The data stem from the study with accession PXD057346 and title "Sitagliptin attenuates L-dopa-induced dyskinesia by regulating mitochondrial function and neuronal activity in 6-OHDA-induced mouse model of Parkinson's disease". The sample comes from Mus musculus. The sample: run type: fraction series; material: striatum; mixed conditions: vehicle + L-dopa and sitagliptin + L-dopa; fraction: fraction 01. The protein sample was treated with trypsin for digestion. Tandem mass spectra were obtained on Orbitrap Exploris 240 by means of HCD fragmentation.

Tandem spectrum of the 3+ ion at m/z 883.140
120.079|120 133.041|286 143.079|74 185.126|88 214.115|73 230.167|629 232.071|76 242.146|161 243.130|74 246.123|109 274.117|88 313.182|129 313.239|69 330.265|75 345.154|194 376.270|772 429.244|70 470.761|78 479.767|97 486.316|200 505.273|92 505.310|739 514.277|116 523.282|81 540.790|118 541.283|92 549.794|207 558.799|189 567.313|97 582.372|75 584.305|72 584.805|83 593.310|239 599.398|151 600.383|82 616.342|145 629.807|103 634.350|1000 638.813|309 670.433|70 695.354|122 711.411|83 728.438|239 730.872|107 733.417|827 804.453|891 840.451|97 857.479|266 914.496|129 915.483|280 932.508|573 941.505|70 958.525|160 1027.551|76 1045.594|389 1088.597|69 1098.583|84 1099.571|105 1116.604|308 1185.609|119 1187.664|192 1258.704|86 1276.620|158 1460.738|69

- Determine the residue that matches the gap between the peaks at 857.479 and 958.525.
  It works out to 101.046, which fits threonine (T) (residue mass 101.048).

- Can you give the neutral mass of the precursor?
  2646.398 Da; that is (m/z − 1.00728) times 3.

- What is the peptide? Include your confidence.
  QK(tmt)LEETSAC(cam)LAAALQAVEEK(tmt) [0.95]

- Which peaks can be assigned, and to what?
  C(cam) immonium: 133.041
int(AA): 143.079
int(LA): 185.126
int(AAA): 214.115
intact tag: 230.167
int(AC(cam)): 232.071
int(LQ): 242.146
int(LE): 243.130
int(C(cam)L-CO): 246.123
int(C(cam)L): 274.117
int(ALQ): 313.182
int(AC(cam)L): 345.154
y1: 376.270
b5²⁺: 429.244
b6-H2O²⁺: 470.761
b6²⁺: 479.767
b2: 486.316
y2: 505.310
b7-H2O²⁺: 514.277
b7²⁺: 523.282
b8-H2O²⁺: 549.794
b8²⁺: 558.799
b3-NH3: 582.372
b3: 599.398
int(K(tmt)LE): 600.383
y3-H2O: 616.342
b9-H2O²⁺: 629.807
y3: 634.350
b9²⁺: 638.813
b10²⁺: 695.354
b4-NH3: 711.411
b4: 728.438
b11²⁺: 730.872
y4: 733.417
y5: 804.453
b5-NH3: 840.451
b5: 857.479
y6-H2O: 914.496
y6-NH3: 915.483
y6: 932.508
b6-NH3: 941.505
b6: 958.525
b7-H2O: 1027.551
y7: 1045.594
b8-H2O: 1098.583
b8-NH3: 1099.571
y9: 1187.664
y10: 1258.704
b9: 1276.620
b11: 1460.738

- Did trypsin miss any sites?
  The count is 1, after K2.

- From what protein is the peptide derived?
  Caskin-1 (Caskin1, Q6P9K8), residues 1370 to 1389.